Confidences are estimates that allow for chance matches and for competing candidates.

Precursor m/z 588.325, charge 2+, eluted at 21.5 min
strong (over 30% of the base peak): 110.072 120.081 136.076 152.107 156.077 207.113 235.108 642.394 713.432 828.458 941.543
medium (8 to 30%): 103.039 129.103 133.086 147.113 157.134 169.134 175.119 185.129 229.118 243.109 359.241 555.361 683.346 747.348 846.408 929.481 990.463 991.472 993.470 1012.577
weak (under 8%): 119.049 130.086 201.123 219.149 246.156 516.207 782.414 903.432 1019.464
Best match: YAIDASK(cr)IAR 0.99
Intensity explained: 56%
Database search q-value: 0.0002
Protein match: dTDP-glucose 4,6-dehydratase 2 (rffG, P27830)
Protein positions: 301-310
Measured neutral mass: 1174.635 Da
Identified fragments:
imm Y 136.076
internal AI-CO 157.134
y1 175.119
internal AI 185.129
internal ID-CO 201.123
a2 207.113
internal ID 229.118
b2 235.108
y2 246.156
y3 359.241
y4 555.361
y5 642.394
y6 713.432
y7 828.458
y8 941.543
y9 1012.577

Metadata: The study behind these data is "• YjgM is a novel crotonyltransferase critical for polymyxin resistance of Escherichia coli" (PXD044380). Sampled organism(s): Escherichia coli. Sample details: material: whole-cell protein; genotype: wild type; extract: crotonyl-lysine peptide enrichment. The protein sample was treated with trypsin for digestion. Fragmentation was carried out by HCD, with Q Exactive as the instrument.